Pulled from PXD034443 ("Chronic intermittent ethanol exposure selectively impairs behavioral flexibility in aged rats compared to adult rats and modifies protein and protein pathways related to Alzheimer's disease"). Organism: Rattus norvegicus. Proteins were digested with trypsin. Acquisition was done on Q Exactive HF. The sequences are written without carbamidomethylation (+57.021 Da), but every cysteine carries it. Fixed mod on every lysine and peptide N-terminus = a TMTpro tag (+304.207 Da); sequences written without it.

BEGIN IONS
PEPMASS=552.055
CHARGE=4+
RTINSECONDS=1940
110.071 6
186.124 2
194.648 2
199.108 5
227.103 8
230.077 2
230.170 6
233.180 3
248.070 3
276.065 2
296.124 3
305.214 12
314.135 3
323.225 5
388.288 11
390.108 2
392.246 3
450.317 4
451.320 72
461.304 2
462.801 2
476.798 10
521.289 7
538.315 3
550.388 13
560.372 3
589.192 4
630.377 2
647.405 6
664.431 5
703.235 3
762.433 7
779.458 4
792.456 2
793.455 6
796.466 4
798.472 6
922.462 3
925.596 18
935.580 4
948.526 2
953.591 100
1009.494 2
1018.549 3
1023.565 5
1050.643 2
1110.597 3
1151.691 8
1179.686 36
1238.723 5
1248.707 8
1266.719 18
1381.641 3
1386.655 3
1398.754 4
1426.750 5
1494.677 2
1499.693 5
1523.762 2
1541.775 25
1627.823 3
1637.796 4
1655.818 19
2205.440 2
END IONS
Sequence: SEKPESCDNVK
Conf.: 99%
Modifications: only the fixed ones; Chemical formula: C75[13C]21H160N18[15N]6O31S; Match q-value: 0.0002; Protein match: Kinesin-like protein (Kif3a, A0A8I6AP89); Position in protein: 6-16; Species: Rattus norvegicus; Order not fixed by the main ion series: none
Matched peaks: y(1) (451.320); y(2) (550.388); y(3) (664.431); y(4) (779.458); b(1) (392.246); b(2) (521.289); b(3) (953.591); b(4) (1050.643); b(5) (1179.686); b(6) (1266.719); b(7) (1426.750); b(8) (1541.775); b(9) (1655.818); y(3)-NH3 (647.405); y(4)-NH3 (762.433); y(5)-NH3 (922.462); y(6)-NH3 (1009.494); b(3)-H2O (935.580); b(6)-H2O (1248.707); b(8)-H2O (1523.762); b(9)-H2O (1637.796); a(3) (925.596); a(5) (1151.691); a(6) (1238.723); a(7) (1398.754); a(9) (1627.823); internal PE-CO (199.108); internal PE (227.103); internal DN (230.077); internal SC (248.070); internal CD (276.065); internal PES-H2O (296.124); internal PES (314.135); internal CDN (390.108); internal PESCD (589.192); internal PESCDN (703.235); intact tag (305.214)